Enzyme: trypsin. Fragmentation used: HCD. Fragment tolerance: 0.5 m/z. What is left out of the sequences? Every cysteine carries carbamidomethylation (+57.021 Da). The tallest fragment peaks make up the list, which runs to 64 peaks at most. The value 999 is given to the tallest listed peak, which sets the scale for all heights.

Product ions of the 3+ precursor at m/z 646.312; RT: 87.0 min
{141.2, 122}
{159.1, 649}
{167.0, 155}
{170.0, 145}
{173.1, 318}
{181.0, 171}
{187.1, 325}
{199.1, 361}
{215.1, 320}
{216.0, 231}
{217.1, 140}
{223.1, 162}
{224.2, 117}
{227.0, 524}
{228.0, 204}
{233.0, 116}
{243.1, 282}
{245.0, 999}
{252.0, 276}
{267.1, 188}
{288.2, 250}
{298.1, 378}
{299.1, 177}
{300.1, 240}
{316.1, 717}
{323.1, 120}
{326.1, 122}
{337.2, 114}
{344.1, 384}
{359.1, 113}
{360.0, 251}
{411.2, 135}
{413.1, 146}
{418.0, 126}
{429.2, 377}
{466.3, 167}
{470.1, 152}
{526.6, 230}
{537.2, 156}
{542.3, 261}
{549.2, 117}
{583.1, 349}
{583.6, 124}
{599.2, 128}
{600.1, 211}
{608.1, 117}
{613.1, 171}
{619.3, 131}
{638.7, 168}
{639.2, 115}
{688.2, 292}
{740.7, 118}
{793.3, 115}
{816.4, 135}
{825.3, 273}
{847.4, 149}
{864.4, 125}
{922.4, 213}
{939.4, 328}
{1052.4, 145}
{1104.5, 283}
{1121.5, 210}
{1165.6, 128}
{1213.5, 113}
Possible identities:
  EDVIWELLNHAQEHFG, 0.99
Modified residues: none
Theoretical neutral mass: 1935.9115 Da
Cleavages seen: 10 of 15
Precursor neutral mass: 1935.914 Da
Peptide ends: one end was not made by the enzyme
Order taken from the database: E1-D2, W5-E6, A11-E13, F15-G16
Fragment assignments: imm(W) = 159.1 | y2 = 223.1 | b2-H2O = 227.0 | b2 = 245.0 | a3 = 316.1 | b3-H2O = 326.1 | b3 = 344.1 | y3 = 360.0 | y7++ = 413.1 | a4 = 429.2 | y8++ = 470.1 | y10++ = 583.1 | y5-H2O = 599.2 | y6 = 688.2 | y12++ = 740.7 | y7 = 825.3 | y14++ = 847.4 | y8 = 939.4 | y9 = 1052.4 | y10 = 1165.6